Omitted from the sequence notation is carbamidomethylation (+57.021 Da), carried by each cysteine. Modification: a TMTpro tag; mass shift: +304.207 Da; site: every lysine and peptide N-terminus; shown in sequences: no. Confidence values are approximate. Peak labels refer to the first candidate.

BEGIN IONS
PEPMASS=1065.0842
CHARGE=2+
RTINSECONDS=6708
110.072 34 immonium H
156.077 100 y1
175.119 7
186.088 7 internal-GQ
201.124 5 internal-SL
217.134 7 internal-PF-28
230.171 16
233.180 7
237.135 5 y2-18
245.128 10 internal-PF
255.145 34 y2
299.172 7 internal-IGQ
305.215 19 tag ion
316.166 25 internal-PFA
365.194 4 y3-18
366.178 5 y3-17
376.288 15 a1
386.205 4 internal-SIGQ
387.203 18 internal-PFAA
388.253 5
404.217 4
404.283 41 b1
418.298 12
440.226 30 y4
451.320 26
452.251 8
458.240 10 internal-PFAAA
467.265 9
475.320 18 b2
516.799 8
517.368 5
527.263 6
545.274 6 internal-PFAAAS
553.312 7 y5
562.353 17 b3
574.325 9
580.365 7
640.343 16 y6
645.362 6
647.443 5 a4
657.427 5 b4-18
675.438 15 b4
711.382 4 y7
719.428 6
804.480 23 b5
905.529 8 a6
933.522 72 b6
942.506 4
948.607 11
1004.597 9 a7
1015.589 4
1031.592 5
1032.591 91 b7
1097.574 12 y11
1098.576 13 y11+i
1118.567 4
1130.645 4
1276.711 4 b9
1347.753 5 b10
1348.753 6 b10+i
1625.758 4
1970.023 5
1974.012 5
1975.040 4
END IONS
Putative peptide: VASLEEVPFAAASIGQVH, probability 99%
Modified residues: only the fixed ones; Molecular formula: C90[13C]7H154N22[15N]2O29; Error: +2.3 ppm; Cleavages seen: 15 of 17; Observed mass: 2128.154 Da; Peptide ends: one end was not made by the enzyme; Order taken from the database: P8-F9, G15-Q16

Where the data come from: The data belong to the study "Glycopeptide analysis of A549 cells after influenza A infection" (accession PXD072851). Sample details: organism: Homo sapiens; influenza A virus; strain: A549; material: cells; fraction: F13. Protease: trypsin. Fragmentation technique: HCD.